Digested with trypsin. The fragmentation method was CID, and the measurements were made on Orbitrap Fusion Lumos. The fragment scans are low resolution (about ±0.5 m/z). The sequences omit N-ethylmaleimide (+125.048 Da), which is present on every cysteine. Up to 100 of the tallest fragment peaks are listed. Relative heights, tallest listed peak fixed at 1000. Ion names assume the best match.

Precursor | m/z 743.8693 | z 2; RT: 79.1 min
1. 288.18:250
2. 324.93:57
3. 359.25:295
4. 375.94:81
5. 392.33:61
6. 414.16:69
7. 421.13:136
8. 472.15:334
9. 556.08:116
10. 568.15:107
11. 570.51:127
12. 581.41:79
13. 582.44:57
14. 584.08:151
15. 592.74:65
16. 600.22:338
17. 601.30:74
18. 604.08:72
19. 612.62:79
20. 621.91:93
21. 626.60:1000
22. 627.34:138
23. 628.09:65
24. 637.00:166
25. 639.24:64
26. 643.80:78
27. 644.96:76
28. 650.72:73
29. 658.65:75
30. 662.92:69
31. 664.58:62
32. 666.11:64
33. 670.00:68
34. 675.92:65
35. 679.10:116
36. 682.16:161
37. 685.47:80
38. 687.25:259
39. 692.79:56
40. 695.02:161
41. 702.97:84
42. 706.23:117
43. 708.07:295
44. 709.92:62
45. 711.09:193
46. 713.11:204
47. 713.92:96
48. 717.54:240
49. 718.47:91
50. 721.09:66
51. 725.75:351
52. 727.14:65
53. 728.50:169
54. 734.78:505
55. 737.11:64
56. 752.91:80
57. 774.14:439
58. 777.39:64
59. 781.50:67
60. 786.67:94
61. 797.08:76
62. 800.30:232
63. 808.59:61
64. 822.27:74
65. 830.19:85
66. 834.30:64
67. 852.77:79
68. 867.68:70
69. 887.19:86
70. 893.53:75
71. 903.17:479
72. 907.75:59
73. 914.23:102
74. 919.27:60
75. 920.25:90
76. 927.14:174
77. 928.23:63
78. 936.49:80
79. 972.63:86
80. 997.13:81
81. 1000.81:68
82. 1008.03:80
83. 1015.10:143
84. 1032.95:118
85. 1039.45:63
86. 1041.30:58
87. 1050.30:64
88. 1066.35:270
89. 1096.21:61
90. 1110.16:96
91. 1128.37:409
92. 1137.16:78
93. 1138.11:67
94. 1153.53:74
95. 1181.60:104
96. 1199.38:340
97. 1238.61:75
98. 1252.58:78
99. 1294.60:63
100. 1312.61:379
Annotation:
  626.60 y10(2+)
  734.78 precursor-H2O(2+)
  903.17 y8
  774.14 y7
  1128.37 b9
  1312.61 b11
  1199.38 b10
  600.22 y5
  472.15 y4
  1066.35 y9
  687.25 y6
  288.18 y2
  800.30 b6
  713.11 b5
  584.08 b4
  421.13 b3
  556.08 a4
  713.92 b5 iso1
  887.19 b7
  1252.58 y10
  601.30 y5 iso1
Candidate peptides:
1) SFWYESSQLALR (near certain)
PTMs: none; Formula: C69H99N17O20; Intensity explained: 45%; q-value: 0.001; Order taken from the database: S1-F2